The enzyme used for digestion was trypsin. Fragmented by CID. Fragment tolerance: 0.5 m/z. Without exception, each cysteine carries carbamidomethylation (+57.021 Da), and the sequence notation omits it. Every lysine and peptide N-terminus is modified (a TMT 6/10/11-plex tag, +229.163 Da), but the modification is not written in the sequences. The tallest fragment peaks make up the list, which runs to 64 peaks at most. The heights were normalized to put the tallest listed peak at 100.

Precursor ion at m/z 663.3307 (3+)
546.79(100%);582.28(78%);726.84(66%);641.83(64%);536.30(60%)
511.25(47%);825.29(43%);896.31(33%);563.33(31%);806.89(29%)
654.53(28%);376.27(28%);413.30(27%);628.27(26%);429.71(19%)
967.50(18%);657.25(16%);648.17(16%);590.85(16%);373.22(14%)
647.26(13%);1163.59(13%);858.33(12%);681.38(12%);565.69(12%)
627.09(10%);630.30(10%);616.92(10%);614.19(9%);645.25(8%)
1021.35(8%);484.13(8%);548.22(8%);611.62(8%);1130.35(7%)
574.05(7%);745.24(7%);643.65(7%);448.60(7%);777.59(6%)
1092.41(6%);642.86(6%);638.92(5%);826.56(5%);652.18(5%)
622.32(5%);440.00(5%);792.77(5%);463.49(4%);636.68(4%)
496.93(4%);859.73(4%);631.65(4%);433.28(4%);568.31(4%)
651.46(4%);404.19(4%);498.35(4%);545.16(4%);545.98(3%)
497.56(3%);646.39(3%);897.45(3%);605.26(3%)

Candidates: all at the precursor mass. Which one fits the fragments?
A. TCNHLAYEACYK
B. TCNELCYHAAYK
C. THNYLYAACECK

It's C: THNYLYAACECK. Matching b and y ions: 6 for A, 6 for B and 23 for C.

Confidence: almost certain
Explained peaks: b4(2+) 373.22, y1 376.27, y4(2+) 413.30, b5(2+) 429.71, y6(2+) 484.13, b6(2+) 511.25, y2 536.30, b7(2+) 546.79, y7(2+) 565.69, b3 or b8(2+) 582.28, y8(2+) 622.32, y3-H2O 647.26, b10(2+) 726.84, b4 745.24, b11(2+) 806.89, y4 825.29, b5 858.33, y5 896.31, y5 M+1 897.45, y6 967.50, b7 1092.41, b8 1163.59